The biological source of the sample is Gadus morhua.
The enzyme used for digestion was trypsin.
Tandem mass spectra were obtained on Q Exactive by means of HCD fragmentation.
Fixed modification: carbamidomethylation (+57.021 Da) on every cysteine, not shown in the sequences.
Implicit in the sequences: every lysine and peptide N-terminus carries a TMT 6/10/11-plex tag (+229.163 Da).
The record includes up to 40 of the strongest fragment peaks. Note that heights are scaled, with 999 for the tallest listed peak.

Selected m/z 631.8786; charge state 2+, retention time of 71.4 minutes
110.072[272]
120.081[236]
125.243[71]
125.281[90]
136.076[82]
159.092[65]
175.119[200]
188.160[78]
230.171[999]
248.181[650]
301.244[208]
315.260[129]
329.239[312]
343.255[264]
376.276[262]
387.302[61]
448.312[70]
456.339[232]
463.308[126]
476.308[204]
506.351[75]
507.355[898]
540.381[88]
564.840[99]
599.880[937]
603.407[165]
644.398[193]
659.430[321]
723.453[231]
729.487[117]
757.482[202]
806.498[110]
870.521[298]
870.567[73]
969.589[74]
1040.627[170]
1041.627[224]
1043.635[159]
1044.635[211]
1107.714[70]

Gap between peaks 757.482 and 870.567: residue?
The gap equals 113.085 and corresponds to leucine or isoleucine (L/I), which has a residue mass of 113.084.

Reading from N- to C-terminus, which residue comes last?
R, arginine.

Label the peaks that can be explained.
y1 +R 175.119; b1 +V 329.239; b2 +F 476.308; b4 +PA 644.398; b5 +I 757.482; b6 +L 870.567; y7-CH4SO 723.453; y8-CH4SO 870.521; a1 301.244; a2 448.312; a5 729.487; parent-CH4SO^2+ 599.880; imm. F 120.081; intact tag 230.171

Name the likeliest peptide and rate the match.
VFPAILM(+15.99)AR (prob. 99%)